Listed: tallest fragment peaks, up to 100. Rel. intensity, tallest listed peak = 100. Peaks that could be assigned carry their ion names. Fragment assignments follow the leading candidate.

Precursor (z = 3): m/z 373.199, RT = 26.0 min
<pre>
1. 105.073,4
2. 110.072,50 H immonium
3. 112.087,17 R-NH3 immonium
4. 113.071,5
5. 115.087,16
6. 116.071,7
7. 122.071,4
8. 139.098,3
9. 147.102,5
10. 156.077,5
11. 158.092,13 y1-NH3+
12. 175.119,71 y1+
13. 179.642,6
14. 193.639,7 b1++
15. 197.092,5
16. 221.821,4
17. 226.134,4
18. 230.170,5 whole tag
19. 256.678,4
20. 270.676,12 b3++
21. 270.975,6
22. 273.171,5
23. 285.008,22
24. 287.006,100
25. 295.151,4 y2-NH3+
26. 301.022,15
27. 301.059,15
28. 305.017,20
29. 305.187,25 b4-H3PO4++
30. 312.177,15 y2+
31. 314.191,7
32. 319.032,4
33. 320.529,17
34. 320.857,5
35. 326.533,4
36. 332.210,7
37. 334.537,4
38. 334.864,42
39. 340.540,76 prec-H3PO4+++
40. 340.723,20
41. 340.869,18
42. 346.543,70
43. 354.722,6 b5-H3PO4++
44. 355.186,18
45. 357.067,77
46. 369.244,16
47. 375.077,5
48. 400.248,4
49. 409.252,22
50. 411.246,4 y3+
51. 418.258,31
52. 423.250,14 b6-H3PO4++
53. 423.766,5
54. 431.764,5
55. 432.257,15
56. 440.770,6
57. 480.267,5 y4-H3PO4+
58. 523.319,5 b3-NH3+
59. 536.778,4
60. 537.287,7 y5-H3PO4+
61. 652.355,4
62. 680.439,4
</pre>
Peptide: [TMT6plex]-RPGS[Phospho]VHR (confidence 0.99)
Mods: a TMT 6/10/11-plex tag on the N-terminus and phosphorylation on S4
Calculated mass: 1116.5756 Da
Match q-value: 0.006
Measured neutral mass: 1116.575 Da
Order taken from the database: P2-G3

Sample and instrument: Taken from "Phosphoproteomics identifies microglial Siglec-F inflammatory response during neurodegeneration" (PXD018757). Species of origin: Mus musculus. The sample: method: TMT labelled, phosphopeptide enrichment, LC-MS/MS. enzyme=trypsin. Acquired with HCD fragmentation.